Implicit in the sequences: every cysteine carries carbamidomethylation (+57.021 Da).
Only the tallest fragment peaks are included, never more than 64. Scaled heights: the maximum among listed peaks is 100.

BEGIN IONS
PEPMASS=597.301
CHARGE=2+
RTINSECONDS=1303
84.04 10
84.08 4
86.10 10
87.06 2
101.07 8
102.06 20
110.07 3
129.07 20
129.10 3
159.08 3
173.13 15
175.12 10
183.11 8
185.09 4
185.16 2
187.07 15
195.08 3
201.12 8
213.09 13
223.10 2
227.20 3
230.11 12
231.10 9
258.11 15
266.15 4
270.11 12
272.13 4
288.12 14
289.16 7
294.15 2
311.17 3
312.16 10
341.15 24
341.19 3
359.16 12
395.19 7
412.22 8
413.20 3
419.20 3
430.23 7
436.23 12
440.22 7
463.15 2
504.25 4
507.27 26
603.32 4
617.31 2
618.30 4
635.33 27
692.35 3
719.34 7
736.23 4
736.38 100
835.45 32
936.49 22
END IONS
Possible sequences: {"AGETVTQAFNR": 0.99}
PTMs: none | Elemental formula: C50H80N16O18 | Theoretical neutral mass: 1192.5836 Da | Share of listed intensity explained: 84% | From protein: NADP-dependent oxidoreductase domain-containing protein (SMACR_02438, A0A8S8ZTM0) | Position in protein: 111-121 | Protein's organism: Sordaria macrospora | Precursor neutral mass: 1192.587 Da | Order not shown by the fragments: A1-G2
What each peak is: y(6) = 736.38, y(7) = 835.45, y(5) = 635.33, y(4) = 507.27, b(4)-H2O = 341.15, y(8) = 936.49, imm. E = 102.06, b(2) = 129.07, internal TV-CO = 173.13, b(3) = 258.11, internal GE = 187.07, internal GET = 288.12, internal ET-H2O = 213.09, b(4) = 359.16, y(3) = 436.23, a(3) = 230.11, internal GET-H2O = 270.11, imm. E-H2O = 84.04, y(1) = 175.12, internal ET = 231.10, internal TV-H2O = 183.11, a(2) = 101.07, internal TV = 201.12, b(5)-H2O = 440.22, internal TVTQ = 430.23, y(2) = 289.16, y(6)-NH3 = 719.34, y(5)-NH3 = 618.30, y(2)-NH3 = 272.13, internal GE-CO = 159.08, y(3)-NH3 = 419.20, imm. N = 87.06

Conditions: This sample is of Sordaria macrospora origin. The sample: genotype: wild type; medium: SWG medium. Enzyme used for proteolysis: trypsin. Fragmentation by HCD; spectra measured on Q Exactive HF.